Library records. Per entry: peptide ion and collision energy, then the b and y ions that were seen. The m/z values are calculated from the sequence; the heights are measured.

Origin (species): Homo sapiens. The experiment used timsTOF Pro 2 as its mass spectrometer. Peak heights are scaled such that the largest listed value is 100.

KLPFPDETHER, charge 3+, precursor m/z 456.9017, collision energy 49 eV
(883.390 47) <y7>, (786.338 45) <y6>, (671.311 100) <y5>, (542.268 9) <y4>, (441.220 33) <y3>

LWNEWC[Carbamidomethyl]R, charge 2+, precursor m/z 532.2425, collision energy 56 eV
(950.394 49) <y6>, (764.314 100) <y5>, (650.271 40) <y4>, (521.229 22) <y3>, (335.150 63) <y2>
(175.119 53) <y1>

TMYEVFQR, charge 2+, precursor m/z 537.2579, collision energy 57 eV
(972.461 10) <y7>, (841.420 100) <y6>, (678.357 66) <y5>, (549.314 55) <y4>, (450.246 23) <y3>
(396.159 6) <b3>, (303.178 17) <y2>, (175.119 17) <y1>

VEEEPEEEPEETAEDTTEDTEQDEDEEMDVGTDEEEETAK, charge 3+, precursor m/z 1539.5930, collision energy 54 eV
(1955.755 2) <y17>, (1952.740 2) <y34^2>, (1944.772 3) <b17>, (1888.219 4) <y33^2>, (1843.724 6) <b16>
(1826.712 11) <y16>, (1823.697 8) <y32^2>, (1775.171 3) <y31^2>, (1742.676 4) <b15>, (1711.685 4) <y15>
(1710.650 2) <y30^2>, (1646.128 3) <y29^2>, (1627.649 4) <b14>, (1595.605 1) <y28^2>, (1582.642 12) <y14>
(1498.607 4) <b13>, (1495.565 3) <y26^2>, (1453.600 16) <y13>, (1438.051 4) <y25^2>, (1427.570 4) <b12>
(1387.527 6) <y24^2>, (1337.004 4) <y23^2>, (1326.522 4) <b11>, (1322.559 22) <y12>, (1272.482 3) <y22^2>
(1214.969 4) <y21^2>, (1207.532 11) <y11>, (1197.479 6) <b10>, (1164.445 3) <y20^2>, (1108.464 39) <y10>
(1099.924 7) <y19^2>, (1068.437 3) <b9>, (1051.443 10) <y9>, (1035.894 6) <y18^2>, (971.384 28) <b8>
(950.395 12) <y8>, (856.346 1) <y15^2>, (842.341 32) <b7>, (835.368 6) <y7>, (727.304 4) <y13^2>
(713.299 26) <b6>, (706.325 18) <y6>, (584.256 21) <b5>, (577.283 13) <y5>, (487.203 13) <b4>
(448.240 10) <y4>, (358.161 10) <b3>, (319.198 9) <y3>, (229.118 12) <b2>, (218.150 27) <y2>
(147.113 100) <y1>

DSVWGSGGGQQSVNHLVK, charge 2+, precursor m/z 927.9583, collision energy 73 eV
(1708.804 47) <b17>, (1609.735 41) <b16>, (1553.782 100) <y15>, (1367.703 45) <y14>, (1310.681 89) <y13>
(1223.649 28) <y12>, (1166.628 47) <y11>, (1146.481 24) <b12>, (1109.606 52) <y10>, (1052.585 33) <y9>
(924.526 56) <y8>, (803.332 54) <b9>, (796.468 61) <y7>, (746.310 69) <b8>, (709.436 34) <y6>
(632.267 52) <b6>, (610.367 85) <y5>, (545.235 26) <b5>, (496.324 54) <y4>, (488.214 59) <b4>
(359.265 66) <y3>, (302.135 89) <b3>

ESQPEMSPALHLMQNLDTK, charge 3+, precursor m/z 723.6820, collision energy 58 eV
(1579.724 35) <b14>, (1467.762 51) <y13>, (1380.730 24) <y12>, (1283.678 93) <y11>, (1212.641 29) <y10>
(1099.556 69) <y9>, (962.498 33) <y8>, (912.953 68) <y16^2>, (864.426 80) <y15^2>, (849.413 49) <y7>
(847.387 67) <b15^2>, (734.385 87) <y13^2>, (718.373 81) <y6>, (690.869 100) <y12^2>, (606.824 88) <y10^2>
(590.314 55) <y5>, (363.187 71) <y3>, (345.140 60) <b3>, (248.160 76) <y2>

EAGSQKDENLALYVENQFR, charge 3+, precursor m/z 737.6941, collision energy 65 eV
(1495.754 59) <y12>, (1419.675 32) <b13>, (1256.612 19) <b12>, (1143.528 18) <b11>, (1139.584 49) <y9>
(1068.547 28) <y8>, (959.406 51) <b9>, (955.463 96) <y7>, (845.364 38) <b8>, (792.400 100) <y6>
(716.321 44) <b7>, (693.331 59) <y5>, (564.289 65) <y4>, (536.749 40) <b10^2>, (473.199 41) <b5>
(322.187 66) <y2>, (258.108 94) <b3>, (201.087 75) <b2>

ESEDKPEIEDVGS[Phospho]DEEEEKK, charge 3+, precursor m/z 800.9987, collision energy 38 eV
(1940.837 1) <y16>, (1812.742 2) <y15>, (1586.647 2) <y13>, (1473.563 1) <y12>, (1344.520 2) <y11>
(1328.585 2) <b12>, (1271.564 1) <b11>, (1229.493 3) <y10>, (1172.495 12) <b10>, (1136.473 4) <y19^2>
(1130.425 3) <y9>, (1073.403 3) <y8>, (1057.468 6) <b9>, (928.426 13) <b8>, (906.405 8) <y7>
(870.330 2) <b15^2>, (858.348 3) <y14^2>, (815.342 6) <b7>, (791.378 13) <y6>, (748.295 1) <b13^2>
(686.299 8) <b6>, (672.764 1) <y11^2>, (662.336 17) <y5>, (589.246 9) <b5>, (537.205 3) <y8^2>
(533.293 19) <y4>, (529.238 5) <b9^2>, (461.151 9) <b4>, (404.250 7) <y3>, (396.193 5) <y6^2>
(346.124 8) <b3>, (331.671 5) <y5^2>, (275.208 61) <y2>, (267.150 6) <y4^2>, (217.082 100) <b2>
(147.113 84) <y1>

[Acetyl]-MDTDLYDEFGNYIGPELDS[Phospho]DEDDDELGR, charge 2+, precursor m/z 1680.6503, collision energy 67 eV
(1741.644 10) <y15>, (1684.622 13) <y14>, (1506.573 57) <b12>, (1345.443 29) <y11>, (1229.467 45) <b10>
(1063.417 20) <y9>, (896.334 22) <b7>, (819.348 55) <y7>, (781.307 26) <b6>, (704.321 60) <y6>
(618.244 59) <b5>, (589.294 40) <y5>, (505.160 34) <b4>, (474.267 21) <y4>, (390.133 63) <b3>
(345.224 60) <y3>, (289.085 100) <b2>